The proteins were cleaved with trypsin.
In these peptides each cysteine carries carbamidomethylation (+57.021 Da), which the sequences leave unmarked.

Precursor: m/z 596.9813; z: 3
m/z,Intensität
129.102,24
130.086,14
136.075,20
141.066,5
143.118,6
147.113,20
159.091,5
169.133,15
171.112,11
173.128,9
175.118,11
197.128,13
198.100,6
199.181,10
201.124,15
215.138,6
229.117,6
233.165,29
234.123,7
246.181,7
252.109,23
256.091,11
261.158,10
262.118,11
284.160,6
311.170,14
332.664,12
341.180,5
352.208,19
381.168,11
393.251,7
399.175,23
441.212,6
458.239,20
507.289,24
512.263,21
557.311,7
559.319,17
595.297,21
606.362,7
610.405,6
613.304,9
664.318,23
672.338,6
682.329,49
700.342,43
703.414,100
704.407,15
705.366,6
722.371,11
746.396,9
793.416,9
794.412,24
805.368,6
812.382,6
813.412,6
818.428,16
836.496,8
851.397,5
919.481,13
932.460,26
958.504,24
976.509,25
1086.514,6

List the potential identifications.
HNFLTSLGTDPVNFVK (0.99)

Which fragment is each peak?
129.10 y(1)-H2O | 130.09 y(1)-NH3 | 143.12 LG-CO internal | 147.11 y(1) | 171.11 LG internal | 173.13 SL-CO internal | 197.13 y(3)++ | 201.12 SL internal | 215.14 LT internal | 233.17 FL-CO internal | 234.12 NF-CO internal | 246.18 y(2) | 252.11 b(2) | 261.16 FL internal | 262.12 NF internal | 311.17 PVN internal | 352.21 y(6)++ | 381.17 b(3)-H2O | 393.25 y(3) | 399.18 b(3) | 458.24 PVNF internal | 507.29 y(4) | 512.26 b(4) | 557.31 PVNFV internal | 595.30 b(5)-H2O | 606.36 y(5) | 613.30 b(5) | 682.33 b(6)-H2O | 700.34 b(6) | 703.41 y(6) | 813.41 b(7) | 818.43 y(7) | 919.48 y(8) | 958.50 y(9)-H2O | 976.51 y(9) | 1086.51 b(10)

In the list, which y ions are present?
y1, y2, y3, y4, y5, y6, y7, y8 and y9.

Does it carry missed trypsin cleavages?
None were missed.

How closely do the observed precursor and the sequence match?
The calculated m/z comes out at 596.9808, for an error of +0.8 ppm.

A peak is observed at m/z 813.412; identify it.
Ion: b(7). m/z: 813.412. Corresponds to the first 7 residues (HNFLTSL), charge 1+.